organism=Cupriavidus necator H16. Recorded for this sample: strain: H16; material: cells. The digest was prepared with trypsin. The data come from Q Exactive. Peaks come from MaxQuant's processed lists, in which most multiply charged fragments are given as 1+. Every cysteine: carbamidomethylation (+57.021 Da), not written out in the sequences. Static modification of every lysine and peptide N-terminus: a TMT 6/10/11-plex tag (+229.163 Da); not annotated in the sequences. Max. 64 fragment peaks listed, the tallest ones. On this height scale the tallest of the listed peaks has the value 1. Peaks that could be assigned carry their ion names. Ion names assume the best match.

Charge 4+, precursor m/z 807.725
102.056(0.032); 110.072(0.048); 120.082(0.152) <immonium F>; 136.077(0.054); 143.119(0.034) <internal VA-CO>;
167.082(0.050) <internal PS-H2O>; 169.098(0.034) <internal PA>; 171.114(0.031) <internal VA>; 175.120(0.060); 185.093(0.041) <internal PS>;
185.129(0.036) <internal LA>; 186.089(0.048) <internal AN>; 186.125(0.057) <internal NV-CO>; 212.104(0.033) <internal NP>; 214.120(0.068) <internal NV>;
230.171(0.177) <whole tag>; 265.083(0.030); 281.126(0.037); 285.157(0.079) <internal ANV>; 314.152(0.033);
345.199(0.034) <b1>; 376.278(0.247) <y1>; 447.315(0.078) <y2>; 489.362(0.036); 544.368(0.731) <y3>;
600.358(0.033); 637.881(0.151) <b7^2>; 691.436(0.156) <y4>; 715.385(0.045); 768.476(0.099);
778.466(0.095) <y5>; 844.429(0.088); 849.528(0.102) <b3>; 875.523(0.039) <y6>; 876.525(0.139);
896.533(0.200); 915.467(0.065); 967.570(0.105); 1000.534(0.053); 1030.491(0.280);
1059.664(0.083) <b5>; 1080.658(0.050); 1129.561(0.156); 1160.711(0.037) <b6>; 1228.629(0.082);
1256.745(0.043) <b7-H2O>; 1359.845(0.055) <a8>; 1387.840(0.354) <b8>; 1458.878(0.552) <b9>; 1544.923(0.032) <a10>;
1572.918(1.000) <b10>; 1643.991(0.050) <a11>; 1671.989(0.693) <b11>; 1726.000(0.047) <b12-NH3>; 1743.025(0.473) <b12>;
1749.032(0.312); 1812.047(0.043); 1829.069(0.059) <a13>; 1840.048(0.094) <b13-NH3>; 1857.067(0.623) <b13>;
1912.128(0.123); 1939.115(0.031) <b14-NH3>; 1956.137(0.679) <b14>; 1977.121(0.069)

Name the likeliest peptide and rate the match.
DFKPITNLANVANVIAVNPSFPAK
How sure: 99%
Also possible: none

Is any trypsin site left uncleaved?
None were missed.

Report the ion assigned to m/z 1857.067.
The ion b13 gives the peak at m/z 1857.067; it corresponds to the first 13 residues (DFKPITNLANVAN), charge 1+.

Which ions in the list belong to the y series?
y1, y2, y3, y4, y5 and y6.